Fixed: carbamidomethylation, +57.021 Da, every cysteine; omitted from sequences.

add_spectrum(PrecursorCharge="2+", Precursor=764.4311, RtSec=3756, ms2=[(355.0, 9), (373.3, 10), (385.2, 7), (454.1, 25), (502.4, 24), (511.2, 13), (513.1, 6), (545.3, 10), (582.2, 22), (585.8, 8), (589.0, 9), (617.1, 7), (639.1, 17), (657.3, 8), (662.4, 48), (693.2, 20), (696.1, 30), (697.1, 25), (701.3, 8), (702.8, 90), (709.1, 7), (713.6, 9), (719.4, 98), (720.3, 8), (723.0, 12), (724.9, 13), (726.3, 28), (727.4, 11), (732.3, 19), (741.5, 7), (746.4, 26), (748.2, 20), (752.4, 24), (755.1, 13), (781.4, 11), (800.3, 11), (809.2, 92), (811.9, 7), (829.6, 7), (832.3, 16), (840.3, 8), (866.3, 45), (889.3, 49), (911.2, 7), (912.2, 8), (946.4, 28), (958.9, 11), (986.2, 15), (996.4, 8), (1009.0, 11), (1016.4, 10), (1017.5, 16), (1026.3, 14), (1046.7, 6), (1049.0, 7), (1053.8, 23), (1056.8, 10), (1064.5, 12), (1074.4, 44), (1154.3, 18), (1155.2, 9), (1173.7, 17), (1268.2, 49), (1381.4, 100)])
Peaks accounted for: 373.3 (y3); 502.4 (y4); 662.4 (y5); 719.4 (y6); 832.3 (y7); 889.3 (y8); 946.4 (y9); 1017.5 (y10); 1074.4 (y11); 1173.7 (y12); 693.2 (y14²⁺); 355.0 (b3); 454.1 (b4); 511.2 (b5); 582.2 (b6); 639.1 (b7); 696.1 (b8); 809.2 (b9); 866.3 (b10); 1026.3 (b11); 1381.4 (b14); 755.1 (parent-H2O²⁺); 720.3 (y6 isotope)
Sequence: (+43.01)-VLVVGAGGIGCELLK
ID confidence: probable, 90%
Mods: carbamylation on the N-terminus; Theoretical neutral mass: 1526.8490 Da; Mass error: -0.9 ppm; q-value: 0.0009; Protein: SUMO-activating enzyme subunit 2 (Uba2, Q9Z1F9); Taxon: Mus musculus; Order not fixed by the main ion series: L2-V3

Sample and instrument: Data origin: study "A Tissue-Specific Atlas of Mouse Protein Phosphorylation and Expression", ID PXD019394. This sample is of Mus musculus origin. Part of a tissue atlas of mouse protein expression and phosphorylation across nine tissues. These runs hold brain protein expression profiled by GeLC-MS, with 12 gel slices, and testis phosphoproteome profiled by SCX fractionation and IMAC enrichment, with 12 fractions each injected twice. The sample: run type: fraction series; material: testis; extract: phosphopeptides, SCX-IMAC enrichment; fraction: 2. The digest was prepared with trypsin. Data were collected with CID fragmentation on LTQ Orbitrap. Low-resolution MS/MS; allow 0.5 m/z on fragment masses.